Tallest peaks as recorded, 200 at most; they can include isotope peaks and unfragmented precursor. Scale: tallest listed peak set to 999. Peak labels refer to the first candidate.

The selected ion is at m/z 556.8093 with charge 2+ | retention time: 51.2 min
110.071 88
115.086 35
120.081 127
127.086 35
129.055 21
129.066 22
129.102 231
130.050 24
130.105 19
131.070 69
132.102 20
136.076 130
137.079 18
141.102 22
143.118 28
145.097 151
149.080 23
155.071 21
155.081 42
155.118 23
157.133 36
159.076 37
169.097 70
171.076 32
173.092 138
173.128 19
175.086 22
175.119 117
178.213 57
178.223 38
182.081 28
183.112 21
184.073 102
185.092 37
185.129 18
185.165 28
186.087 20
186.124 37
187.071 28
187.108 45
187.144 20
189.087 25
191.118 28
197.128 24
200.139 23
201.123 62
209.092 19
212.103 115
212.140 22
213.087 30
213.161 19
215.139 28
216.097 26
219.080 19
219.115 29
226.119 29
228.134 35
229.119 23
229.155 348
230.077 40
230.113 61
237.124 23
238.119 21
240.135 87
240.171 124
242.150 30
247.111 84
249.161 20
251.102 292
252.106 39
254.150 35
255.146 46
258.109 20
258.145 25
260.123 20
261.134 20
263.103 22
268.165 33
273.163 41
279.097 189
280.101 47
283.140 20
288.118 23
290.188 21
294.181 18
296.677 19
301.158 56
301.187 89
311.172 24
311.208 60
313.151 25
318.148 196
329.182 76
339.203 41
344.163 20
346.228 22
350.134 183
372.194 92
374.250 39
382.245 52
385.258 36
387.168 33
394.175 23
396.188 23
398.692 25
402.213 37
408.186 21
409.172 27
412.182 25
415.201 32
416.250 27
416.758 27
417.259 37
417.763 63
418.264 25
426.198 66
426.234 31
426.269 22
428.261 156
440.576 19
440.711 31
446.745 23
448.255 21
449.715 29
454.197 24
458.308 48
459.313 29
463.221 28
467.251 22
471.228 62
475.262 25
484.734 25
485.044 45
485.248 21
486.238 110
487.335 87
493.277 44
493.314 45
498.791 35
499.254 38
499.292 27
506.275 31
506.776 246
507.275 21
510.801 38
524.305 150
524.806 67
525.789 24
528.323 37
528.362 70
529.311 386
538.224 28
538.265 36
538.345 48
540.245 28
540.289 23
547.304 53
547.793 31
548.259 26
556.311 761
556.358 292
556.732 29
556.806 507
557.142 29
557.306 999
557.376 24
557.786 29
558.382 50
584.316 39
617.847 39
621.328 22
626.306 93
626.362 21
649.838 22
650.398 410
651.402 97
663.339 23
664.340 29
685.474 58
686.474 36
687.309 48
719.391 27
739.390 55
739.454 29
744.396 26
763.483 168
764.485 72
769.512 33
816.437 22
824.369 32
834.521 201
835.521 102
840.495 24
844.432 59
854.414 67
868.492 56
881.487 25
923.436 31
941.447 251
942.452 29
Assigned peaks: 175.119 (y1 +R) | 374.250 (y3 +AK) | 487.335 (y4 +L) | 650.398 (y5 +Y) | 763.483 (y6 +I) | 382.245 (y6^2) | 834.521 (y7 +A) | 417.763 (y7^2) | 279.097 (b2 +DY) | 350.134 (b3 +A) | 463.221 (b4 +I) | 251.102 (a2) | 556.806 (p^2) | 136.076 (Y immonium) | 137.079 (Y immonium iso1) | 252.106 (a2 iso1) | 280.101 (b2 iso1) | 418.264 (y7^2 iso1) | 651.402 (y5 iso1) | 764.485 (y6 iso1) | 835.521 (y7 iso1)
Ranking:
* DYAIYLAKR, 0.99
Mods: none; Calculated mass: 1111.6026 Da; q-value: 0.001; Protein match: Regulator of G-protein signaling 9 (RGS9, O75916); Position in protein: 120-128; Protein's organism: Homo sapiens; Measured neutral mass: 1111.604 Da; Residues the ladder does not order: D1-Y2, A7-K8

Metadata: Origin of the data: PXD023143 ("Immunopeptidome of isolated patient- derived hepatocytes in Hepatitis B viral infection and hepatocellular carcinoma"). In terms of species, the sample is from Homo sapiens. Conditions of this sample: extract: HLA-I bound peptides (immunoprecipitation). No digest: the peptides were measured without adding a protease. Mass spectrometer: Orbitrap Fusion Lumos. Fragmentation method: HCD.